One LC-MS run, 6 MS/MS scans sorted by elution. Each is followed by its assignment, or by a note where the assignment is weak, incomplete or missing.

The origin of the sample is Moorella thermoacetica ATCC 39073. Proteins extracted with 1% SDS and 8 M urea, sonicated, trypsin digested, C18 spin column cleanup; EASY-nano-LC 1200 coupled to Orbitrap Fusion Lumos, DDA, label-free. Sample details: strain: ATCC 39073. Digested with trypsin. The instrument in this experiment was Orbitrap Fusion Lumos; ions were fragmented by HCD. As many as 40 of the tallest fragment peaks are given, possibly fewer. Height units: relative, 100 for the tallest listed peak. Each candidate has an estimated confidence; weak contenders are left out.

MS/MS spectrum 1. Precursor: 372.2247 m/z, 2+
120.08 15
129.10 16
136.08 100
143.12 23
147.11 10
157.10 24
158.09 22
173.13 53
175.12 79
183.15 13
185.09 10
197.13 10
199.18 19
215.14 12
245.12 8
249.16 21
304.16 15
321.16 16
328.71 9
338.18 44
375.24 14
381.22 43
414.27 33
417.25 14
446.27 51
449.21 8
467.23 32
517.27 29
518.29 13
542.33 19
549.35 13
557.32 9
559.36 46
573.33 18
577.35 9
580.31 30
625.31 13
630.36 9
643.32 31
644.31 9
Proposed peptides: {"SPLALSR": "99%"}
Mods: none | Backbone bonds with an ion: 5 of 6 | Precursor neutral mass: 742.435 Da
What each peak is: a2 (157.10); y1-NH3 (158.09); y1 (175.12); b2 (185.09); y2-NH3 (245.12); y6++ (328.71); y3 (375.24); y4 (446.27); y5-NH3 (542.33); y5 (559.36)

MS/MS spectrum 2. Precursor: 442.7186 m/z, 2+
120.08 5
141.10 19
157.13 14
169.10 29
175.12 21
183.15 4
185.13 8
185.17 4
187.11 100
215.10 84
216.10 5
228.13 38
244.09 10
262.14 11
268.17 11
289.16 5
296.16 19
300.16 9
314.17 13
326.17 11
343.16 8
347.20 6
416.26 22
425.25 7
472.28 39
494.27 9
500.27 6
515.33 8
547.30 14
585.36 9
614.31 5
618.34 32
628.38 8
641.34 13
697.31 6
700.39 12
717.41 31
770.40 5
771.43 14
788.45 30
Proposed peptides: {"NEFFATR": "90%"}
Mods: none | Backbone bonds with an ion: 4 of 6 | Precursor neutral mass: 883.423 Da
What each peak is: immonium F (120.08); y1 (175.12); a2 (216.10); b2 (244.09); y3 (347.20); y4 (494.27); y5 (641.34)
Likely co-fragmented peptide: LADIPIDK, charge 2, m/z 442.76; its peaks: b2 (185.13); y2 (262.14); b3 (300.16); y4 (472.28); y5 (585.36); y6 (700.39); y7 (771.43)

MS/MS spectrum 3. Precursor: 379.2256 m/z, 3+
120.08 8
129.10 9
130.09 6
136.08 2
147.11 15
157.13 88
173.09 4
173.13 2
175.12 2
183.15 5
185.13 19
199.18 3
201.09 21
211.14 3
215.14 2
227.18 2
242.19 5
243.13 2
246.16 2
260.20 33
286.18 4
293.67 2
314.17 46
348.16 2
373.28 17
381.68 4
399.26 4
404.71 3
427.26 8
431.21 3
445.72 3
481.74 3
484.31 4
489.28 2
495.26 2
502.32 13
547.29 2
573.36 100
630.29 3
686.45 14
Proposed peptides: {"LPIFGPVHQK": "45%"}
Precursor neutral mass: 1134.655 Da
What each peak is: immonium F (120.08); y1-H2O (129.10); y1-NH3 (130.09); y1 (147.11); a2 (183.15); b2 (211.14)
Likely co-fragmented peptide: ALAEILK, charge 2, m/z 379.24; its peaks: b2 (185.13); y2 (260.20); y3 (373.28); y4 (502.32); y5 (573.36); y6 (686.45)

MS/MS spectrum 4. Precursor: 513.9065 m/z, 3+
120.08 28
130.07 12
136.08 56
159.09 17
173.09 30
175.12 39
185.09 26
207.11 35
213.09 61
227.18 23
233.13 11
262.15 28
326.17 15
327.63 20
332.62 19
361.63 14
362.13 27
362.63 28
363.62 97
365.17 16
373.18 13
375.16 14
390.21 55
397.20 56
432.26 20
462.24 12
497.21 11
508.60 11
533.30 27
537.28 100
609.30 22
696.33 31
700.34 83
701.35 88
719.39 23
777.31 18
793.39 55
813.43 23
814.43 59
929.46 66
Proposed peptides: {"M(ox)FEHPYWTAVSR": "90%"}
Mods: oxidation on M1 | Backbone bonds with an ion: 5 of 11 | Precursor neutral mass: 1538.698 Da
What each peak is: immonium F (120.08); immonium Y (136.08); immonium W (159.09); y1 (175.12); y2 (262.15); y4 (432.26); b4-CH4SO (497.21); y5 (533.30); y6 (719.39)

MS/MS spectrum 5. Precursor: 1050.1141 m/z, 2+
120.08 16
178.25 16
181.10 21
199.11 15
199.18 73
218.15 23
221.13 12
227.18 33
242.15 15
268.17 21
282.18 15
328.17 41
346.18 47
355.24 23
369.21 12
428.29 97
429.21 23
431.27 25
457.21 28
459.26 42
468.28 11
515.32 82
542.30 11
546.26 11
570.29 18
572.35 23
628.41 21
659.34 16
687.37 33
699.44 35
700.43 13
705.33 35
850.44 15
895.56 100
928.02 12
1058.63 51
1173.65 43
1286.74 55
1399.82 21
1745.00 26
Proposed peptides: {"LIQPTFILDYPVAISPLAK": "99%"}
Mods: none | Backbone bonds with an ion: 12 of 18 | Precursor neutral mass: 2098.214 Da
What each peak is: immonium F (120.08); int(PT-H2O) (181.10); int(PT) (199.11); a2 (199.18); y2 (218.15); b2 (227.18); int(IQ) (242.15); int(PVA) (268.17); int(PLA) (282.18); int(PTF-H2O) (328.17); int(PTF) (346.18); b3 (355.24); int(AISP) (369.21); y4 (428.29); int(PTFI) (459.26); int(PVAIS) (468.28); y5 (515.32); int(PTFIL) (572.35); y6 (628.41); int(PTFILD) (687.37); y7 (699.44); y9 (895.56); y17-H2O++ (928.02); y10 (1058.63); y11 (1173.65); y12 (1286.74); y13 (1399.82); y16 (1745.00)

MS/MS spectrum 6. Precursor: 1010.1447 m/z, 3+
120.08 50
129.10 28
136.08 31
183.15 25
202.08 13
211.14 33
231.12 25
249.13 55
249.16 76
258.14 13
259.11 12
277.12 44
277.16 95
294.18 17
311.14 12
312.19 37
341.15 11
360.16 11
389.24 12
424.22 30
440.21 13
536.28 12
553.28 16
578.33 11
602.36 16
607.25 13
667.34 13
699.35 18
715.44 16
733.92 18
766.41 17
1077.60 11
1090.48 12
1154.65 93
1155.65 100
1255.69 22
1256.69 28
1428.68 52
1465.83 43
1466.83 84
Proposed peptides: {"EFSNFDELFTEIKPQLFEDYFNQK": "60%"}
Precursor neutral mass: 3027.412 Da
What each peak is: immonium F (120.08); y1-H2O (129.10); immonium Y (136.08); a2 (249.13); y2-NH3 (258.14); b2-H2O (259.11); b2 (277.12); y4 (536.28); b5-H2O (607.25); y5 (699.35); y8 (1090.48); y11 (1428.68)
Likely co-fragmented peptide: LYFEPLTPENVLNVLEK, charge 2, m/z 1009.55; its peaks: b2 (277.16); y3 (389.24); b3 (424.22); y5 (602.36); y10 (1154.65); y11 (1255.69); y13 (1465.83)